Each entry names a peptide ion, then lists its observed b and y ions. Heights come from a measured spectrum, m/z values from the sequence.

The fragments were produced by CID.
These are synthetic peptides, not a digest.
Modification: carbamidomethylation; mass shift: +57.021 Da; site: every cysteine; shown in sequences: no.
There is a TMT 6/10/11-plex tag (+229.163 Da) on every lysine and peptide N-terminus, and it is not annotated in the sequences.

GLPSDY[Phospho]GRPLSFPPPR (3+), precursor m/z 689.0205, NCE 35
272.172 / 0.080 [y2]
287.192 / 0.190 [b1]
369.224 / 0.140 [y3]
400.276 / 0.500 [b2]
455.761 / 0.040 [y8 2+]
466.277 / 1.000 [y4]
497.328 / 0.070 [b3]
533.811 / 0.070 [y9 2+]
562.322 / 0.140 [y10 2+]
578.273 / 0.850 [b8 2+]
584.361 / 0.090 [b4]
613.346 / 0.300 [y5]
626.800 / 0.160 [b9 2+]
683.837 / 0.230 [y11 2+]
699.387 / 0.820 [b5]
700.378 / 0.450 [y6]
726.858 / 0.140 [b11 2+]
741.350 / 0.070 [y12 2+]
784.867 / 0.220 [y13 2+]
800.392 / 0.460 [b12 2+]
813.462 / 0.080 [y7]
833.393 / 0.760 [y14 2+]
848.919 / 0.110 [b13 2+]
889.935 / 0.100 [y15 2+]
910.515 / 0.860 [y8]
942.417 / 0.060 [b6]
945.971 / 0.280 [b15 2+]
999.439 / 0.050 [b7]
1155.540 / 0.030 [b8]
1366.667 / 0.010 [y11]

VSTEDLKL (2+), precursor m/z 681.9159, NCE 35
329.239 / 0.140 [b1]
416.271 / 0.060 [b2]
489.360 / 0.110 [y2]
517.318 / 0.030 [b3]
602.444 / 0.750 [y3]
616.369 / 1.000 [b7 2+]
646.361 / 0.100 [b4]
717.471 / 0.100 [y4]
761.388 / 0.610 [b5]
846.513 / 0.070 [y5]
874.472 / 0.060 [b6]
947.561 / 0.070 [y6]
1034.593 / 0.290 [y7]

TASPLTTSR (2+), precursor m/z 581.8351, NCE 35
175.119 / 0.188 [y1]
262.151 / 0.062 [y2]
289.169 / 0.031 [y5 2+]
331.218 / 0.438 [b1]
363.199 / 0.094 [y3]
402.255 / 0.438 [b2]
416.730 / 0.062 [y8 2+]
464.246 / 0.125 [y4]
489.287 / 0.969 [b3]
674.383 / 0.844 [y6]
699.424 / 0.938 [b5]
761.415 / 0.594 [y7]
800.472 / 0.750 [b6]
832.452 / 1.000 [y8]
901.519 / 0.281 [b7]
988.551 / 0.406 [b8]

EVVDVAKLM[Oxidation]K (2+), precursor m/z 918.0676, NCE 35
359.213 / 0.170 [b1]
376.276 / 0.200 [y1]
458.281 / 0.180 [b2]
523.311 / 0.080 [y2]
532.849 / 0.020 [y5 2+]
557.350 / 0.160 [b3]
582.383 / 0.510 [y6 2+]
600.374 / 0.070 [b7 2+]
636.395 / 0.100 [y3]
639.896 / 0.050 [y7 2+]
656.916 / 0.030 [b8 2+]
672.377 / 1.000 [b4]
689.431 / 0.110 [y8 2+]
730.433 / 0.110 [b9 2+]
738.965 / 0.270 [y9 2+]
771.445 / 0.240 [b5]
842.482 / 0.230 [b6]
993.653 / 0.130 [y4]
1064.690 / 0.200 [y5]
1163.759 / 0.500 [y6]
1199.740 / 0.220 [b7]
1278.786 / 0.140 [y7]
1312.824 / 0.210 [b8]
1377.854 / 0.090 [y8]
1459.859 / 0.110 [b9]
1476.922 / 0.080 [y9]

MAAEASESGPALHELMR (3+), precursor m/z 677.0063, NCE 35
306.159 / 0.080 [y2]
343.176 / 0.140 [y5 2+]
361.211 / 0.070 [b1]
399.718 / 0.120 [y6 2+]
419.243 / 0.260 [y3]
432.248 / 0.090 [b2]
435.237 / 0.050 [y7 2+]
483.763 / 1.000 [y8 2+]
503.285 / 0.310 [b3]
512.274 / 0.580 [y9 2+]
548.286 / 0.560 [y4]
555.790 / 0.870 [y10 2+]
620.311 / 0.110 [y11 2+]
632.328 / 0.760 [b4]
663.827 / 0.140 [y12 2+]
685.345 / 0.980 [y5]
699.346 / 0.140 [y13 2+]
703.365 / 0.830 [b5]
741.366 / 0.330 [b13 2+]
763.867 / 0.010 [y14 2+]
790.397 / 0.390 [b6]
798.429 / 0.490 [y6]
799.386 / 0.160 [y15 2+]
805.888 / 0.370 [b14 2+]
834.904 / 0.030 [y16 2+]
862.430 / 0.390 [b15 2+]
869.466 / 0.170 [y7]
919.439 / 0.510 [b7]
927.950 / 0.230 [b16 2+]
966.519 / 0.760 [y8]
1006.471 / 0.320 [b8]
1023.540 / 0.490 [y9]
1063.493 / 0.390 [b9]
1110.572 / 0.350 [y10]
1231.583 / 0.070 [b11]
1239.615 / 0.040 [y11]
1326.647 / 0.030 [y12]
1344.667 / 0.070 [b12]

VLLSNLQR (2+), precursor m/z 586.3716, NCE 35
175.119 / 0.120 [y1]
303.178 / 0.030 [y2]
329.239 / 0.440 [b1]
365.714 / 0.010 [y6 2+]
416.262 / 0.040 [y3]
442.323 / 0.430 [b2]
530.305 / 0.080 [y4]
555.407 / 0.370 [b3]
617.337 / 0.260 [y5]
642.439 / 0.150 [b4]
730.421 / 0.390 [y6]
756.482 / 0.450 [b5]
843.505 / 1.000 [y7]
869.566 / 0.380 [b6]
997.624 / 0.470 [b7]

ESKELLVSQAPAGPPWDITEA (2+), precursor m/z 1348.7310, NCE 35
548.256 / 0.010 [y5]
734.336 / 0.010 [y6]
772.458 / 0.170 [b10 2+]
803.503 / 0.060 [b3]
820.985 / 0.100 [b11 2+]
831.388 / 0.120 [y7]
856.503 / 0.070 [b12 2+]
885.014 / 0.090 [b13 2+]
928.441 / 0.480 [y8]
932.545 / 0.130 [b4]
933.540 / 0.100 [b14 2+]
982.067 / 0.050 [b15 2+]
985.463 / 0.190 [y9]
1045.629 / 0.180 [b5]
1056.500 / 0.050 [y10]
1075.107 / 0.040 [b16 2+]
1126.112 / 0.100 [y19 2+]
1132.620 / 0.480 [b17 2+]
1153.552 / 0.720 [y11]
1158.714 / 0.450 [b6]
1169.628 / 0.050 [y20 2+]
1189.162 / 0.210 [b18 2+]
1224.589 / 0.230 [y12]
1239.686 / 0.190 [b19 2+]
1257.782 / 0.610 [b7]
1304.207 / 0.350 [b20 2+]
1352.648 / 0.020 [y13]
1439.680 / 0.110 [y14]
1472.872 / 0.330 [b9]
1538.749 / 0.030 [y15]
1543.910 / 1.000 [b10]
1640.962 / 0.020 [b11]
1651.833 / 0.030 [y16]
1712.000 / 0.260 [b12]
1764.917 / 0.020 [y17]
1769.021 / 0.330 [b13]
1866.074 / 0.030 [b14]

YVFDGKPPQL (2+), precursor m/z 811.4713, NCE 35
357.213 / 0.040 [y3]
393.234 / 0.140 [b1]
434.776 / 0.020 [y6 2+]
454.266 / 0.420 [y4]
492.302 / 0.140 [b2]
565.824 / 0.020 [y8 2+]
584.842 / 0.240 [b6 2+]
633.368 / 0.080 [b7 2+]
639.370 / 0.070 [b3]
681.895 / 0.020 [b8 2+]
745.924 / 0.300 [b9 2+]
754.397 / 1.000 [b4]
868.545 / 0.670 [y6]
983.572 / 0.080 [y7]
1130.641 / 0.160 [y8]
1168.677 / 0.430 [b6]
1229.709 / 0.110 [y9]

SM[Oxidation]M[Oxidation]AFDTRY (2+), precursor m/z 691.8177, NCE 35
338.182 / 0.010 [y2]
439.230 / 1.000 [y3]
601.281 / 0.050 [b8 2+]
682.310 / 0.030 [b4]
829.379 / 0.020 [b5]
944.406 / 0.600 [b6]